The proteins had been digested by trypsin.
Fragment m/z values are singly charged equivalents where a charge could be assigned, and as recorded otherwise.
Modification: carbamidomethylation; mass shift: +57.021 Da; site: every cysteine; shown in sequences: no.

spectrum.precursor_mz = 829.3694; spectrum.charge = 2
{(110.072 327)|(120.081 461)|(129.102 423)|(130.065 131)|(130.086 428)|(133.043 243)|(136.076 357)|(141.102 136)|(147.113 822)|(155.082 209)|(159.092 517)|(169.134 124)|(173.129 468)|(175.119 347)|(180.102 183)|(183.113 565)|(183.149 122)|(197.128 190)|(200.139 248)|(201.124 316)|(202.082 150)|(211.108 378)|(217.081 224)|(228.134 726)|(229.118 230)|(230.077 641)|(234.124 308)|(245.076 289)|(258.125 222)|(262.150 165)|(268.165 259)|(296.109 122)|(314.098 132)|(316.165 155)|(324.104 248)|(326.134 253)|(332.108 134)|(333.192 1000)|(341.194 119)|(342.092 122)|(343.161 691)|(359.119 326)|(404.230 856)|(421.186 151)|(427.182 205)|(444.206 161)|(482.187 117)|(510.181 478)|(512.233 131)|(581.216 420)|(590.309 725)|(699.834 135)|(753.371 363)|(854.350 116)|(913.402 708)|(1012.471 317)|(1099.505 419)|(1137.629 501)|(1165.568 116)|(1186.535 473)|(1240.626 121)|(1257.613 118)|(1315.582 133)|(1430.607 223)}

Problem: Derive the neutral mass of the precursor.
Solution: The calculation (m/z − 1.00728) × 2 returns 1656.724 Da.

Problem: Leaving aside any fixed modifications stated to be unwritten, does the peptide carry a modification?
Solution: Negative.

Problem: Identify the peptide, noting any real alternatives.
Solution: INDESSVCYWAWK 0.99

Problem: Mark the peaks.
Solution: 129.102 -> y1-H2O; 130.086 -> y1-NH3; 133.043 -> imm(C(cam)); 136.076 -> imm(Y); 147.113 -> y1; 159.092 -> imm(W); 200.139 -> a2; 202.082 -> int ND-CO; 211.108 -> b2-NH3; 217.081 -> int ES; 228.134 -> b2; 230.077 -> int ND; 245.076 -> int DE; 258.125 -> int WA; 296.109 -> int CY-CO; 314.098 -> int DES-H2O; 316.165 -> y2-NH3; 324.104 -> int CY; 326.134 -> b3-NH3; 332.108 -> int DES; 333.192 -> y2; 343.161 -> b3; 359.119 -> int NDE; 404.230 -> y3; 421.186 -> int YWA; 444.206 -> int WAW; 510.181 -> int CYW; 581.216 -> int CYWA; 590.309 -> y4; 753.371 -> y5; 913.402 -> y6; 1012.471 -> y7; 1099.505 -> y8; 1186.535 -> y9; 1315.582 -> y10; 1430.607 -> y11